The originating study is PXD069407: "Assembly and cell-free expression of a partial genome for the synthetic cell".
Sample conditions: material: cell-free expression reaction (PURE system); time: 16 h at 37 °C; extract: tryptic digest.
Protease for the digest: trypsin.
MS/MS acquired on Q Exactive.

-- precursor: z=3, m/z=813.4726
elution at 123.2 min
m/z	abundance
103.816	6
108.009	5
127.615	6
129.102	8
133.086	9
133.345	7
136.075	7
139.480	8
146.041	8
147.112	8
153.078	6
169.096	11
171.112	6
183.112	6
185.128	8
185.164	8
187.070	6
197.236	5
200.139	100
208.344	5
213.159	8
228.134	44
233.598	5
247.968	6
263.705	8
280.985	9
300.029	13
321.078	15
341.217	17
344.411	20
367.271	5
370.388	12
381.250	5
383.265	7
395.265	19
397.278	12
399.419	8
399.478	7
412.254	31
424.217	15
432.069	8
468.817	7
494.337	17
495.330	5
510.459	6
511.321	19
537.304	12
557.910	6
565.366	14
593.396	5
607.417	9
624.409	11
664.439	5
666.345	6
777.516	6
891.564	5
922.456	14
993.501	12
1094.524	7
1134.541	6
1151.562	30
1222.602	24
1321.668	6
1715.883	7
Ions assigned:
200.139 a2
228.134 b2
412.254 b4
1151.562 y11
1222.602 y12
395.265 PALL internal
511.321 b5
341.217 b3
424.217 y3
565.366 PALLVA internal
922.456 y8
397.278 ILAV internal
537.304 y4
993.501 y9
624.409 b6
169.096 PA internal
185.164 VI-CO internal
185.128 LA internal
213.159 VI internal
129.102 y1-H2O
147.112 y1
383.265 AVIV internal
136.075 Imm-Y
1321.668 y13
171.112 AV internal
666.345 y5
1134.541 y11-NH3
891.564 b9
381.250 IVPA internal
Call: NILAVIVPALLVAGTANAAEIYNK, probability 99%
PTMs: none | Elemental formula: C112H188N28O32 | Theoretical neutral mass: 2437.3944 Da | Precursor mass error: +0.6 ppm | Backbone bonds with an ion: 15 of 23 | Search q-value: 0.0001 | Source protein: Outer membrane porin F (ompF, P02931) | Precursor neutral mass: 2437.396 Da | Residues whose order the peaks leave open: N1-I2, V7-A9, G14-T15, N17-A19, Y22-N23